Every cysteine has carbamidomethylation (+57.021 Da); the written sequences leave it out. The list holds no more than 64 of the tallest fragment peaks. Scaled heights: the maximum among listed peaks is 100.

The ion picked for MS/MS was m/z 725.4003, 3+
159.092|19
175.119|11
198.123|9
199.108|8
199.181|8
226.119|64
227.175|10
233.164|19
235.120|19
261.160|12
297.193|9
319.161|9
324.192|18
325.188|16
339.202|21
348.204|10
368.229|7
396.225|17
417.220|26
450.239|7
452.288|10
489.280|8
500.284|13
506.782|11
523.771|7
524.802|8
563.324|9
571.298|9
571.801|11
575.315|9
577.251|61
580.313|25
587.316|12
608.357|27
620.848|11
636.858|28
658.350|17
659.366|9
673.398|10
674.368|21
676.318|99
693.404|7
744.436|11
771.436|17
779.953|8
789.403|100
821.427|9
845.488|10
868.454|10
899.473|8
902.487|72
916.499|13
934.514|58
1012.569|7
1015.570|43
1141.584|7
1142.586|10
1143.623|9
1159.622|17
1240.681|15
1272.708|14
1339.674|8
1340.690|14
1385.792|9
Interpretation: LFPHLPTQPQLLIVCGGGAR
ID confidence: very strong, 99%
Mass error: -1.8 ppm
Explained intensity: 70%
Backbone bonds with an ion: 11 of 19
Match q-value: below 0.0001
Protein: Anhydro-N-acetylmuramic acid kinase (anmK, A0A3G8M3B6)
Identified fragments: 175.119 [y1] | 198.123 [internal-QP-CO] | 199.108 [internal-PT] | 199.181 [internal-LL-CO] | 226.119 [internal-QP] | 227.175 [internal-LL] | 233.164 [a2] | 235.120 [internal-PH] | 261.160 [b2] | 339.202 [internal-PQL] | 348.204 [internal-PHL] | 417.220 [y5] | 452.288 [internal-PQLL] | 571.801 [b10-NH3++] | 577.251 [y6] | 580.313 [b10++] | 608.357 [b5] | 620.848 [y12++] | 636.858 [b11++] | 676.318 [y7] | 693.404 [b12++] | 789.403 [y8] | 902.487 [y9] | 916.499 [b8-H2O] | 934.514 [b8] | 1015.570 [y10] | 1143.623 [y11] | 1159.622 [b10] | 1240.681 [y12] | 1272.708 [b11] | 1385.792 [b12]

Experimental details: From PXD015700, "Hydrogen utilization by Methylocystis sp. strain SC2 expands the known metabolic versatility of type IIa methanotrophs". Source organism: Methylocystis hydrogenophila. Proteins were subjected to digestion with trypsin. These spectra were measured on Q Exactive.